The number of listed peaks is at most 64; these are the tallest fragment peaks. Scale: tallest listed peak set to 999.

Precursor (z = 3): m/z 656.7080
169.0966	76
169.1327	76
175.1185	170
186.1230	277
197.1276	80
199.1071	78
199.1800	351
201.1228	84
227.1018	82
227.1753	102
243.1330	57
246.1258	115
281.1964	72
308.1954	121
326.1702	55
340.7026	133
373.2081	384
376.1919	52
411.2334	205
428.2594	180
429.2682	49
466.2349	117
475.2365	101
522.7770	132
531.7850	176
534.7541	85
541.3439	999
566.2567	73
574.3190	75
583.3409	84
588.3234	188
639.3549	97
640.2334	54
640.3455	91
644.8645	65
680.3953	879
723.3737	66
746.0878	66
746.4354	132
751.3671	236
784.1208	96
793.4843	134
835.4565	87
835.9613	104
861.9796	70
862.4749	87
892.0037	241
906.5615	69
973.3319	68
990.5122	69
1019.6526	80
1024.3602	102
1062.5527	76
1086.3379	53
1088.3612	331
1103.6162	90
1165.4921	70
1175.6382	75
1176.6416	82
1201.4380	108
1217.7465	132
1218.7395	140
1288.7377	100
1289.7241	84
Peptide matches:
#1 GKLEDAHPTLIIPPLPEK, probability 99%
Theoretical neutral mass: 1967.1092 Da; Precursor error: -3.5 ppm; Share of listed intensity explained: 57%; Cleavages seen: 9 of 17; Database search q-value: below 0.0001; Precursor neutral mass: 1967.102 Da; Order not shown by the fragments: G1-K2, E4-H7, P8-T9, P14-L15, P16-K18
Fragment annotation:
| m/z | ion |
|---|---|
| 680.3953 | y6 |
| 373.2081 | y3 |
| 199.1800 | int LI-CO |
| 186.1230 | b2 |
| 892.0037 | y16++ |
| 751.3671 | b7 |
| 588.3234 | b11++ |
| 531.7850 | b10++ |
| 1218.7395 | y11 isotope |
| 793.4843 | y7 |
| 340.7026 | y6++ |
| 522.7770 | b10-H2O++ |
| 1217.7465 | y11 |
| 308.1954 | int IPP |
| 466.2349 | b9-H2O++ |
| 835.9613 | y15++ isotope |
| 227.1753 | int LI |
| 475.2365 | b9++ |
| 1288.7377 | b12 |
| 835.4565 | y15++ |
| 583.3409 | y5 |
| 1176.6416 | b11 isotope |
| 227.1018 | int PE |
| 1019.6526 | y9 |
| 199.1071 | int PT |
| 1062.5527 | b10 |
| 169.0966 | b2-NH3 |
| 1175.6382 | b11 |
| 281.1964 | b3-H2O |
| 906.5615 | y8 |
| 723.3737 | a7 |
| 644.8645 | b12++ |
| 243.1330 | int LE |
| 376.1919 | b7++ |

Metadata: Species sampled: Cricetulus griseus. Sample conditions: strain: CHO-K1 (monoclonal antibody producing); material: cells; medium: SFM-II; treatment: 37 °C (no shift). The digestion used trypsin. Instrument and fragmentation method: Orbitrap Eclipse, HCD.